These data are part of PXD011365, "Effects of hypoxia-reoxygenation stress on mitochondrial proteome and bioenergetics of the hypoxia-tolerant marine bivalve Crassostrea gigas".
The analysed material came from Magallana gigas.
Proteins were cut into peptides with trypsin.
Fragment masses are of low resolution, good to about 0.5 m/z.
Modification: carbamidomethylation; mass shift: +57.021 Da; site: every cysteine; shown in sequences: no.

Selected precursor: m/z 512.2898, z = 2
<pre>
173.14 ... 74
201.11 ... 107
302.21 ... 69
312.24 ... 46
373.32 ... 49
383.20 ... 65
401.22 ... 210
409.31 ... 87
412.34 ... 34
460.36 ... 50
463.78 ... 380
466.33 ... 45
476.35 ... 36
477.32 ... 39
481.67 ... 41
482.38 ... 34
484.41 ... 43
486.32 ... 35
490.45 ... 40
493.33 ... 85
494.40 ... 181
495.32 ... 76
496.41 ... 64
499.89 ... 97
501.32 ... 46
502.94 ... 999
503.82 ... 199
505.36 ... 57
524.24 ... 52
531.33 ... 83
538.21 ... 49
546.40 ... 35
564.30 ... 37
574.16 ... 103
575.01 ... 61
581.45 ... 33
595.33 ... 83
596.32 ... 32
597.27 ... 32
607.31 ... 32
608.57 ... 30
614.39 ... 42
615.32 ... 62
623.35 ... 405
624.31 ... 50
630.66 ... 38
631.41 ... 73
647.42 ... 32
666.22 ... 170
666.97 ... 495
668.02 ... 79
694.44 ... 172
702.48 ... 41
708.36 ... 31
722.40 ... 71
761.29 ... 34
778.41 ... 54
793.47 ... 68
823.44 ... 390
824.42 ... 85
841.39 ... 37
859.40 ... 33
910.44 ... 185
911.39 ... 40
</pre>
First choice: ISEYASIIK
Certainty: 0.99
Could also be: nothing close
Modifications: none | Elemental formula: C47H78N10O15 | Matched intensity: 38% | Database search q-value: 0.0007 | Neutral mass: 1022.565 Da
Peak identities: [(173.14, "a2"), (201.11, "b2"), (302.21, "a3"), (312.24, "b3-H2O"), (373.32, "y3"), (460.36, "y4"), (493.33, "b4"), (502.94, "precursor-H2O++"), (531.33, "y5"), (564.30, "b5"), (694.44, "y6"), (823.44, "y7"), (824.42, "y7 iso1"), (859.40, "b8-H2O"), (910.44, "y8"), (911.39, "y8 iso1")]